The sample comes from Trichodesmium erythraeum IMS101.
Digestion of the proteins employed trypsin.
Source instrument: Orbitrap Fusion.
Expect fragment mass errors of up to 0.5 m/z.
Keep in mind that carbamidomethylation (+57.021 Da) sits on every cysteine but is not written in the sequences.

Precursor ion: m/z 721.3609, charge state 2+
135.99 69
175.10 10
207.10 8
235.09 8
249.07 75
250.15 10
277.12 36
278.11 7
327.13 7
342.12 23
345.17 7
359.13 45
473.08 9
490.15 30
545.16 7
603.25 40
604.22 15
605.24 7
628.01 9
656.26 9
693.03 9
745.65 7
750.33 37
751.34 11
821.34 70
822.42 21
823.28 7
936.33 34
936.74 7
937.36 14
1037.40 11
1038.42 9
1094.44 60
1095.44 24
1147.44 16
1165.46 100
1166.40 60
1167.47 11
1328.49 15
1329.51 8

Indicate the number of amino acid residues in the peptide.
13 amino acid residues.

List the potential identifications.
1. IYAGTDAFLMPSR (confidence 99%)

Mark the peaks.
y1 at 175.10 | y3 at 359.13 | y4 at 490.15 | y5 at 603.25 | y6 at 750.33 | y7 at 821.34 | y8 at 936.33 | y9 at 1037.40 | y10 at 1094.44 | y11 at 1165.46 | y12 at 1328.49 | b2 at 277.12 | y3-NH3 at 342.12 | y4-NH3 at 473.08 | y11-H2O at 1147.44 | a2 at 249.07 | immonium Y at 135.99 | y5 M+1 at 604.22 | y6 M+1 at 751.34 | y7 M+1 at 822.42 | y9 M+1 at 1038.42 | y10 M+1 at 1095.44 | y11 M+1 at 1166.40 | y12 M+1 at 1329.51

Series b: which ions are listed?
b2.

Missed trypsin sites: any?
Count: 0.

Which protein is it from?
Glycogen synthase (glgA, Q113E3), residues 344 to 356.

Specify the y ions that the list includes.
y1, y3, y4, y5, y6, y7, y8, y9, y10, y11 and y12.